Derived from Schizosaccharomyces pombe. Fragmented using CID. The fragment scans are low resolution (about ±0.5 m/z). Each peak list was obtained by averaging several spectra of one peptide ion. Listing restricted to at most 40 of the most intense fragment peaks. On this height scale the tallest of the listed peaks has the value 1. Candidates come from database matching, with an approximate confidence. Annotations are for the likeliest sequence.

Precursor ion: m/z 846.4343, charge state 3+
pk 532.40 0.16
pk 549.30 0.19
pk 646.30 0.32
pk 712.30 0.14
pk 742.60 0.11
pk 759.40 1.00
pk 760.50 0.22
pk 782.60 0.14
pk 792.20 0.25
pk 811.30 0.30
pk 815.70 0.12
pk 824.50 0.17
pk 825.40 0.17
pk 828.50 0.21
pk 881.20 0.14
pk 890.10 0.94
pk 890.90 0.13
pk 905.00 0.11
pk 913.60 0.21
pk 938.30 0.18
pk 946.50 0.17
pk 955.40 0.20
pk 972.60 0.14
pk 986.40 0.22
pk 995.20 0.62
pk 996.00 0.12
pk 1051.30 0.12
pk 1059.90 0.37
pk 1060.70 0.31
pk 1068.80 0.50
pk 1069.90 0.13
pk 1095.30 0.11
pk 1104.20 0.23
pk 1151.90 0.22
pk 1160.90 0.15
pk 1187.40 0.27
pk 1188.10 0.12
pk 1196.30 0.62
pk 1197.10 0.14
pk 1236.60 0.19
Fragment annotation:
- 532.40: y5
- 646.30: y6
- 759.40: y7
- 972.60: y9
- 792.20: y15 2+
- 913.60: y17 2+
- 995.20: y18 2+
- 1068.80: y19 2+
- 549.30: b5
- 712.30: b6
- 955.40: b8
- 1236.60: b11
- 890.10: b16 2+
- 946.50: b17 2+
- 1104.20: b20 2+
- 1160.90: b21 2+
- 1196.30: b22 2+
- 760.50: y7 isotope
Sequence: SSNLFYNEPAIELSNVINNSLAK (high, 90%)
Elemental formula: C112H177N29O38
Calculated mass: 2536.2809 Da
Intensity explained: 62%
Bonds covered: 12 of 22
Protein match: Probable acetylornithine aminotransferase, mitochondrial (arg1, O74548)
Taxon: Schizosaccharomyces pombe
Residues whose order the peaks leave open: S1-L4, N7-E8, P9-I11, E12-S14, N15-V16, N19-S20